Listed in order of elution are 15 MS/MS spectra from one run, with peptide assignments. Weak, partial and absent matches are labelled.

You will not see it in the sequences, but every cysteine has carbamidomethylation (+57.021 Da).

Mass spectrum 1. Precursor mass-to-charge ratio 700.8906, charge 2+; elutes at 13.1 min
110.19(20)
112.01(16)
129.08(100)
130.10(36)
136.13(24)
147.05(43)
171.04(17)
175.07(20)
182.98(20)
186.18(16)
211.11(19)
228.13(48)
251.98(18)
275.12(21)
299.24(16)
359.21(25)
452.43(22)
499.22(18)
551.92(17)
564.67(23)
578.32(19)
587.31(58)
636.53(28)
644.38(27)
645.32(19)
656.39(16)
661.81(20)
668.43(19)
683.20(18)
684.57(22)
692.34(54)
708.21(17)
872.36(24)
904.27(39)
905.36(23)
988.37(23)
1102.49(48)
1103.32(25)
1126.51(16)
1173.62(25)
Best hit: LNADDVKEQIKK
Confidence in the match: 0.99
Runners-up: none
Modifications: none; Molecular formula: C60H105N17O21; Measured neutral mass: 1399.767 Da
Peak identities: 129.08 [y1-H2O], 147.05 [y1], 211.11 [b2-NH3], 228.13 [b2], 275.12 [y2], 299.24 [b3], 499.22 [y4-NH3], 551.92 [y9 2+], 578.32 [y10-H2O 2+], 587.31 [y10 2+], 644.38 [y11 2+], 645.32 [y5], 872.36 [y7], 1102.49 [y9], 1103.32 [y9 iso1], 1126.51 [b10], 1173.62 [y10]

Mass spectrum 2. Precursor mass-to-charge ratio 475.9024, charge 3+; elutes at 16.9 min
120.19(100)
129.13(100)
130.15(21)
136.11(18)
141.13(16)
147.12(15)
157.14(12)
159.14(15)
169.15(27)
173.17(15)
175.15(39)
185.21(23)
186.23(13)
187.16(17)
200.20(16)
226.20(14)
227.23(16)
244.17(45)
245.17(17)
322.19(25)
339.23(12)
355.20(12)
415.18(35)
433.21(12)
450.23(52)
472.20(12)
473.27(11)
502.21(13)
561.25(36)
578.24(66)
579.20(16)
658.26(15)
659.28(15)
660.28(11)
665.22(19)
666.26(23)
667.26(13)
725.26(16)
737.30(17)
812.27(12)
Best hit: AKPAMDSFQQFR
Confidence in the match: 0.99
Runners-up: none
Modifications: none; Molecular formula: C63H96N18O18S; Measured neutral mass: 1424.685 Da
Peak identities: 120.19 [F immonium], 157.14 [y1-H2O], 175.15 [y1], 200.20 [b2], 322.19 [y2], 433.21 [y3-NH3], 450.23 [y3], 561.25 [y4-NH3], 578.24 [y4], 579.20 [y4 iso1], 725.26 [y5], 812.27 [y6]

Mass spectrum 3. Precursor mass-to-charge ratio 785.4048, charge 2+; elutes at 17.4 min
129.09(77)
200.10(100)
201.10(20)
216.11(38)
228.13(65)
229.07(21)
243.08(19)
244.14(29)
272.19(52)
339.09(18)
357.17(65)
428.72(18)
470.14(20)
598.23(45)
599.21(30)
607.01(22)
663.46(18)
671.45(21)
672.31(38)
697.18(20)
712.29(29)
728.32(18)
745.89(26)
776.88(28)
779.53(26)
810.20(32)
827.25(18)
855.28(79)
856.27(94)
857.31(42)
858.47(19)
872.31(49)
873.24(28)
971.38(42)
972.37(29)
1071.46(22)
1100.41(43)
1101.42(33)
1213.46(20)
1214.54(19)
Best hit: NIELEVCNPTKPR
Confidence in the match: 0.99
Runners-up: none
Modifications: only the fixed ones; Molecular formula: C66H112N20O22S; Measured neutral mass: 1568.795 Da
Peak identities: 200.10 [a2], 228.13 [b2], 272.19 [y2], 339.09 [b3-H2O], 357.17 [b3], 470.14 [b4], 598.23 [y5], 672.31 [y11 2+], 712.29 [y6], 728.32 [y12 2+], 855.28 [y7-NH3], 872.31 [y7], 873.24 [y7 iso1], 971.38 [y8], 972.37 [b8], 1100.41 [y9], 1101.42 [y9 iso1], 1213.46 [y10], 1214.54 [y10 iso1]

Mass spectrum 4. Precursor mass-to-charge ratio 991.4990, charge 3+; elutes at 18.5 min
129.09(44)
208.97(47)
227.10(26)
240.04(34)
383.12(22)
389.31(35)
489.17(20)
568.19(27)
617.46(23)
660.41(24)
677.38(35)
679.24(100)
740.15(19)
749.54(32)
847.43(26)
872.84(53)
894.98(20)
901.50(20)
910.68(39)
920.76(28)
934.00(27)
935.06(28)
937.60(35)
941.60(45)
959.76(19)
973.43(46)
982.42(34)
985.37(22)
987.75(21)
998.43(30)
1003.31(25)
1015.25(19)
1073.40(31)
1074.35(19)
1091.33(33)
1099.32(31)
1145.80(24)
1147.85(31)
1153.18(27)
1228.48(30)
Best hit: HAGATLQPEGEPEAEKVETPSTGPAVIEK
Confidence in the match: 0.90
Runners-up: none
Modifications: none; Molecular formula: C128H206N34O47; Measured neutral mass: 2971.475 Da
Peak identities: 208.97 [b2], 389.31 [y3], 679.24 [b7], 872.84 [b17 2+], 901.50 [y9], 937.60 [b18 2+], 941.60 [y18 2+], 985.37 [parent-H2O 3+], 987.75 [b19 2+], 998.43 [y10], 1073.40 [b11-H2O], 1091.33 [b11], 1099.32 [y21 2+ or y11], 1147.85 [y22 2+], 1228.48 [y12]

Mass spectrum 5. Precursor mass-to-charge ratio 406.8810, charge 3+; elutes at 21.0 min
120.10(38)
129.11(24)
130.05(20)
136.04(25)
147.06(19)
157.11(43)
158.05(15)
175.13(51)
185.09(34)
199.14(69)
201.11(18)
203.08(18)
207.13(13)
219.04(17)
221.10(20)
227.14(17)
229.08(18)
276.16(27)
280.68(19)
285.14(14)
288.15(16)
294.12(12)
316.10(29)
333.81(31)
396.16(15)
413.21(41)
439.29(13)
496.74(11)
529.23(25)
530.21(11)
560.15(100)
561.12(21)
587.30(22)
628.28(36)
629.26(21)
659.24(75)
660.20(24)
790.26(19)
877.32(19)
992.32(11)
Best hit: LLDSMVFHTR
Confidence in the match: 0.99
Runners-up: none
Modifications: none; Molecular formula: C54H87N15O15S; Measured neutral mass: 1217.621 Da
Peak identities: 120.10 [F immonium], 175.13 [y1], 199.14 [a2], 207.13 [y3 2+], 227.14 [b2], 276.16 [y2], 280.68 [b5 2+ or y4 2+], 396.16 [y6 2+ or y3-NH3], 413.21 [y3], 439.29 [y7 2+], 496.74 [y8 2+], 560.15 [y4 or b5], 659.24 [y5 or b6], 790.26 [y6], 877.32 [y7], 992.32 [y8]

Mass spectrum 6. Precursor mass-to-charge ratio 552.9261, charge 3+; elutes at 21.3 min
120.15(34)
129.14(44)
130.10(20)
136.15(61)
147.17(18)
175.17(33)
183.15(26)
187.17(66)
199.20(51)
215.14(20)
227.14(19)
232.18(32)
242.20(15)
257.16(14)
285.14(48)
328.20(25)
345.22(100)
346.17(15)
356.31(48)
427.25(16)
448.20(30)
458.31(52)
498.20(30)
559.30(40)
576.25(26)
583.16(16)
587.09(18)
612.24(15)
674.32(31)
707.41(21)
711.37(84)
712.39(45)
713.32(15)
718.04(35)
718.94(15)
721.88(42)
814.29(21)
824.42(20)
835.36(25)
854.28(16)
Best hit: FHYQYDEDTILGR
Confidence in the match: 0.99
Runners-up: none
Modifications: none; Molecular formula: C75H105N19O24; Measured neutral mass: 1655.756 Da
Peak identities: 120.15 [F immonium], 136.15 [Y immonium], 175.17 [y1], 215.14 [y2-NH3], 232.18 [y2], 257.16 [a2], 285.14 [b2], 328.20 [y3-NH3], 345.22 [y3], 448.20 [b3], 458.31 [y4], 559.30 [y5], 576.25 [b4], 674.32 [y6], 854.28 [b6]

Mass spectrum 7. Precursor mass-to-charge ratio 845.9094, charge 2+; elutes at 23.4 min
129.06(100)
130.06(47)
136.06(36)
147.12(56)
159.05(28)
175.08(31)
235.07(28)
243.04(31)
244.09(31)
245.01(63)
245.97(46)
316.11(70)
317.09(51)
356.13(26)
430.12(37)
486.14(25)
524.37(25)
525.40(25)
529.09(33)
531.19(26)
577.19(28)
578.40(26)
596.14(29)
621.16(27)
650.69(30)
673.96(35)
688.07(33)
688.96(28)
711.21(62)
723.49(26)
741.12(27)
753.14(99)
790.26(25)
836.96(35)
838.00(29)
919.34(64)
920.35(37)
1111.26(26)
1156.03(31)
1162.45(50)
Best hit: [+42.0106]-AMANVDKGELMDQVK
Confidence in the match: 0.99
Runners-up: none
Modifications: acetylation on the N-terminus; Molecular formula: C70H119N19O25S2; Measured neutral mass: 1689.804 Da
Peak identities: 129.06 [y1-H2O], 147.12 [y1], 245.01 [b2], 316.11 [b3], 356.13 [y3-H2O], 430.12 [b4], 524.37 [y9 2+], 529.09 [b5], 723.49 [b13 2+ or y13 2+], 836.96 [parent-H2O 2+], 919.34 [y8], 920.35 [y8 iso1], 1162.45 [y10]

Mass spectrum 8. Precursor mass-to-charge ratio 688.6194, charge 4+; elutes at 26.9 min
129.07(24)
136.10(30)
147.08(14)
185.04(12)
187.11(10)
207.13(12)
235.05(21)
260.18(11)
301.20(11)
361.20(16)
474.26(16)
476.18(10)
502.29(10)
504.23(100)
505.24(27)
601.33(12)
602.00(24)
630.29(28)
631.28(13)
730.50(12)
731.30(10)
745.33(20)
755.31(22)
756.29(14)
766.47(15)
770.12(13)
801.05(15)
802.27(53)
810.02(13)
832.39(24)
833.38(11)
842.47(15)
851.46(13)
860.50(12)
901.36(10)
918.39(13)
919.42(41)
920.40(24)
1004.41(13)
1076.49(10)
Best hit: RYALPPGYEADKVASTLSSDGVLTIK
Confidence in the match: 0.99
Runners-up: none
Modifications: none; Molecular formula: C123H199N31O40; Measured neutral mass: 2750.448 Da
Peak identities: 129.07 [a1 or y1-H2O], 136.10 [Y immonium], 147.08 [y1], 260.18 [y2], 301.20 [b5 2+], 361.20 [y3], 474.26 [y4], 476.18 [a4], 504.23 [b4], 505.24 [b4 iso1], 601.33 [b5], 630.29 [y6], 631.28 [y6 iso1], 745.33 [y7], 755.31 [b7], 756.29 [b7 iso1], 766.47 [b14 2+], 801.05 [b15-H2O 2+], 810.02 [b15 2+], 832.39 [y8], 833.38 [y8 iso1], 851.46 [b16-H2O 2+], 860.50 [b16 2+], 901.36 [b8-NH3 or y9-H2O], 918.39 [b8], 919.42 [y9], 920.40 [y9 iso1], 1004.41 [b19 2+], 1076.49 [y21 2+]

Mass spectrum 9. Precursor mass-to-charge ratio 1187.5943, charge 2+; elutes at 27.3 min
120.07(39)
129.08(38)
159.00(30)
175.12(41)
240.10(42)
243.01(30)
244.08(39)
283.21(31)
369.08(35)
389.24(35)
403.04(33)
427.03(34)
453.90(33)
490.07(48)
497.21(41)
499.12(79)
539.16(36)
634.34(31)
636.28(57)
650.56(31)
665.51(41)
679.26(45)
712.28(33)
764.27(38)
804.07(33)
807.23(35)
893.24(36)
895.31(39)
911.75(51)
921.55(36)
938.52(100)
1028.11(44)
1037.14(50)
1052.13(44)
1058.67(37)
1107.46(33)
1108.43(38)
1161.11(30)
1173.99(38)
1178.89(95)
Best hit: GKDVVHQMSVQLEELYNGATR
Confidence in the match: 0.90
Runners-up: none
Modifications: none; Molecular formula: C101H164N30O34S; Measured neutral mass: 2373.174 Da
Peak identities: 175.12 [y1], 499.12 [b5], 636.28 [b6], 764.27 [b7], 895.31 [b8], 938.52 [y16 2+], 1178.89 [parent-H2O 2+]

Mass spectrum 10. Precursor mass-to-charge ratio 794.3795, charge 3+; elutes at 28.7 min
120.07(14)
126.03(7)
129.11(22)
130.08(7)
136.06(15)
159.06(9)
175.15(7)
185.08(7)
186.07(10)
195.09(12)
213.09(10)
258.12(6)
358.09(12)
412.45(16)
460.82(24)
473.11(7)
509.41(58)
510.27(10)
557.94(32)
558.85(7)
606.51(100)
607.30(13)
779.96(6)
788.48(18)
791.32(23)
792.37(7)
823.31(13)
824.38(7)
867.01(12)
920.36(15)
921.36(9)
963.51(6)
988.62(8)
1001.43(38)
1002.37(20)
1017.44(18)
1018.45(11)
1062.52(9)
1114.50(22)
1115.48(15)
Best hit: QEFDESSDWAGKPIPGWLYR
Confidence in the match: 0.90
Runners-up: none
Modifications: none; Molecular formula: C110H153N27O33; Measured neutral mass: 2380.117 Da
Peak identities: 120.07 [F immonium], 136.06 [Y immonium], 159.06 [W immonium], 175.15 [y1], 258.12 [b2], 779.96 [y13 2+], 788.48 [parent-H2O 3+], 791.32 [y6], 792.37 [y6 iso1], 823.31 [b7 or y14 2+], 867.01 [y15 2+], 920.36 [b8-H2O], 921.36 [b8-H2O iso1], 1001.43 [y8], 1002.37 [y8 iso1], 1062.52 [y18 2+]

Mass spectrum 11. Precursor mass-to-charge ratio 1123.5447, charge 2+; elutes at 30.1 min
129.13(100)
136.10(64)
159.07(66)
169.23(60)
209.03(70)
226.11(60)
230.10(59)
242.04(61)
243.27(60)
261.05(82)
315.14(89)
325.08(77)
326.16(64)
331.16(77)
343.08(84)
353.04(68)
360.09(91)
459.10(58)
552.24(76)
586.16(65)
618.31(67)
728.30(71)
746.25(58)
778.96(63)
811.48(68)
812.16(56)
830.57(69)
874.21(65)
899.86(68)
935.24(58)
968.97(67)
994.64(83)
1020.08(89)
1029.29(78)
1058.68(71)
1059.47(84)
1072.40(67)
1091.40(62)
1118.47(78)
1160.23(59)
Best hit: EMVELENTLEQEQEALVNK
Confidence in the match: 0.60
Runners-up: something else [0.40]
Measured neutral mass: 2245.075 Da
Peak identities: 261.05 [b2 or y2], 360.09 [b3 or y3], 1059.47 [b9]

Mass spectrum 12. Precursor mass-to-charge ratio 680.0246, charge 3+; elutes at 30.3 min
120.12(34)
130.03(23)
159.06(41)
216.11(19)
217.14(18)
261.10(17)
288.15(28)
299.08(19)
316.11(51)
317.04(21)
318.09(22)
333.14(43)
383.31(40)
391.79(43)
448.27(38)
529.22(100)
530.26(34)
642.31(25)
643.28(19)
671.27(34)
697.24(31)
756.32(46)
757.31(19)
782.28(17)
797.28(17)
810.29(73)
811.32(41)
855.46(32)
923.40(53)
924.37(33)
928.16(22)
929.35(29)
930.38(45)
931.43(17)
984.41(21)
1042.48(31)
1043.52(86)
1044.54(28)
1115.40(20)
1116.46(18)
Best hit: FGGPHSNILMEVNLPVWK
Confidence in the match: 0.99
Runners-up: none
Modifications: none; Molecular formula: C95H144N24O24S; Measured neutral mass: 2037.052 Da
Peak identities: 120.12 [F immonium], 130.03 [y1-NH3], 159.06 [W immonium], 316.11 [y2-NH3], 333.14 [y2], 529.22 [y4], 530.26 [y4 iso1], 642.31 [y5], 671.27 [y11 2+], 697.24 [b7], 756.32 [y6], 757.31 [y6 iso1], 782.28 [a8], 810.29 [b8], 811.32 [b8 iso1], 855.46 [y7], 923.40 [b9], 924.37 [b9 iso1], 984.41 [y8], 1115.40 [y9], 1116.46 [y9 iso1]

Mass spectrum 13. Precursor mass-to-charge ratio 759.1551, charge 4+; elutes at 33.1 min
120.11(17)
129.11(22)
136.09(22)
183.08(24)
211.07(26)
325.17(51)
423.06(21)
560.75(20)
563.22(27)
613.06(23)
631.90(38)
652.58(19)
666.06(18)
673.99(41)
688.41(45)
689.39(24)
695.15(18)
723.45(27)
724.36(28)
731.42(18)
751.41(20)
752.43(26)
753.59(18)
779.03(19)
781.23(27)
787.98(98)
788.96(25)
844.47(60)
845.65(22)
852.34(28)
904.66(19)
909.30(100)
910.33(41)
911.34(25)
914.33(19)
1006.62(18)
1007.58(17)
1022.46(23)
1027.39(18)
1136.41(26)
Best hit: GDLHPTKEELAALAAGLPLNLGASMSSIEK
Confidence in the match: 0.90
Runners-up: none
Modifications: none; Molecular formula: C132H221N35O44S; Measured neutral mass: 3032.591 Da
Peak identities: 423.06 [b4], 560.75 [b10 2+], 563.22 [y5], 631.90 [b12 2+], 673.99 [y13 2+], 688.41 [b13 2+], 779.03 [b16-H2O 2+], 781.23 [y7], 787.98 [b16 2+], 844.47 [b17 2+], 852.34 [y8], 909.30 [y9], 910.33 [y9 iso1], 1006.62 [b20 2+], 1022.46 [y10], 1136.41 [y11]

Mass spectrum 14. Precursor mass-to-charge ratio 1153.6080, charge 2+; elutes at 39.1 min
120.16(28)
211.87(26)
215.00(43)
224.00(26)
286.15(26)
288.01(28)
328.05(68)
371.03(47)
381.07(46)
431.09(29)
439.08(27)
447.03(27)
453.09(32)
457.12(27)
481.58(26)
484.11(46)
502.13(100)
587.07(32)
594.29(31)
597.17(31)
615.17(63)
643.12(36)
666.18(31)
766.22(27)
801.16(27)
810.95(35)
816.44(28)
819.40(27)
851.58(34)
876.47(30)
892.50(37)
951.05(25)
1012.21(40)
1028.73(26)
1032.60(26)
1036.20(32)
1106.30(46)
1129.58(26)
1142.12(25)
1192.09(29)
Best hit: TADTLLPTTLDADIVTAVNSFK
Confidence in the match: 0.90
Runners-up: none
Modifications: none; Molecular formula: C102H168N24O36; Measured neutral mass: 2305.201 Da
Peak identities: 120.16 [F immonium], 288.01 [b3], 371.03 [b4-H2O], 381.07 [y3], 484.11 [b5-H2O], 502.13 [b5], 594.29 [y5], 597.17 [b6-H2O], 615.17 [b6], 766.22 [y7]

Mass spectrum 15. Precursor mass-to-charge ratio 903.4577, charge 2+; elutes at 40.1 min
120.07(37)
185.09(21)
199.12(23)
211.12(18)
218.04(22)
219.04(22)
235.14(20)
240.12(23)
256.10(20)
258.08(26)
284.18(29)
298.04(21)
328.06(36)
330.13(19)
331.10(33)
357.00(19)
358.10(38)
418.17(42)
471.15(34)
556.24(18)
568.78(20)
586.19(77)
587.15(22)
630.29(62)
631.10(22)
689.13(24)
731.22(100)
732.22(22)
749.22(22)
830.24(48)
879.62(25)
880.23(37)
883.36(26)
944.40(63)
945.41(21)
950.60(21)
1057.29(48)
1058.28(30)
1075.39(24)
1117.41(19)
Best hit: [-17.0265]-QFVIDYLNVTPDVSGR
Confidence in the match: 0.98
Runners-up: none
Modifications: cyclisation to pyroglutamate on the N-terminus; Molecular formula: C82H124N20O26; Measured neutral mass: 1804.901 Da
Peak identities: 120.07 [F immonium], 330.13 [a3], 358.10 [b3], 418.17 [y4], 471.15 [b4], 586.19 [b5], 587.15 [b5 iso1], 630.29 [y6], 631.10 [y6 iso1], 731.22 [y7 or b6-H2O], 749.22 [b6], 830.24 [y8], 944.40 [y9], 945.41 [y9 iso1], 1057.29 [y10], 1058.28 [y10 iso1], 1075.39 [b9]

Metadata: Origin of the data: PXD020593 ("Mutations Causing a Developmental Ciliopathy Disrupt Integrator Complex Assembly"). Species in the dataset: Drosophila melanogaster and Homo sapiens. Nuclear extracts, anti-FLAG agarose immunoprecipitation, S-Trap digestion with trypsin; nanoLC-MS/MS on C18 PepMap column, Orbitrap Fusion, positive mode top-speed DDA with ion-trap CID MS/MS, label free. The sample: strain: S2. Enzymatic digestion was performed using trypsin. For these measurements the instrument was Orbitrap Fusion. Fragment tolerance: 0.5 m/z.